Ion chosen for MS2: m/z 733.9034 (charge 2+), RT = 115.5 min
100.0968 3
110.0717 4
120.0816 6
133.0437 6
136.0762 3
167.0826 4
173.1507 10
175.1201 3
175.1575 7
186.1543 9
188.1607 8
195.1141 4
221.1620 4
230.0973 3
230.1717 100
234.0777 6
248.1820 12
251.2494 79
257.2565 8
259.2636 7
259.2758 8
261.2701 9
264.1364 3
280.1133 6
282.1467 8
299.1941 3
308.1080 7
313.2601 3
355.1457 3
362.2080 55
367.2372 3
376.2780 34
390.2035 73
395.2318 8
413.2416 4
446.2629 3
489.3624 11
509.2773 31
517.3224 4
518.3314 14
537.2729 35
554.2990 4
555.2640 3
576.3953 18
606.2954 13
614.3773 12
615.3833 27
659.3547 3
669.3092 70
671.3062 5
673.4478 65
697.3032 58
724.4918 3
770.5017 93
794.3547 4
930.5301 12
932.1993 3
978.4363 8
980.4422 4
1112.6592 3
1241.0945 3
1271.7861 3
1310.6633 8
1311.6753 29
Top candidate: [TMT6plex]-C[Carbamidomethyl]FC[Carbamidomethyl]PPSLK[TMT6plex], probability 99%
Calculated monoisotopic mass: 1465.7827 Da
Precursor error: +6.5 ppm
Bond coverage: 7 of 7
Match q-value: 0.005
Measured neutral mass: 1465.792 Da
Termini: one end was not made by the enzyme
Order taken from the database: none
Fragment assignments: 120.0816: immonium F, 133.0437: immonium C(cam), 195.1141: int(PP), 230.1717: intact tag, 264.1364: int(PPS-H2O), 280.1133: int(FC[Carbamidomethyl]-CO), 282.1467: int(PPS), 308.1080: int(FC[Carbamidomethyl]), 355.1457: int(C[Carbamidomethyl]PP), 362.2080: a1, 376.2780: y1, 390.2035: b1, 395.2318: int(PPSL), 489.3624: y2, 509.2773: a2, 537.2729: b2, 576.3953: y3, 669.3092: a3, 673.4478: y4, 697.3032: b3, 770.5017: y5, 794.3547: b4, 930.5301: y6, 978.4363: b6

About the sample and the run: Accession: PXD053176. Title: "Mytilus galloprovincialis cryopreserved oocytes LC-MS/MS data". Organism of origin: Mytilus galloprovincialis. Cleaved with trypsin. The mass spectrometer was LTQ Orbitrap Elite.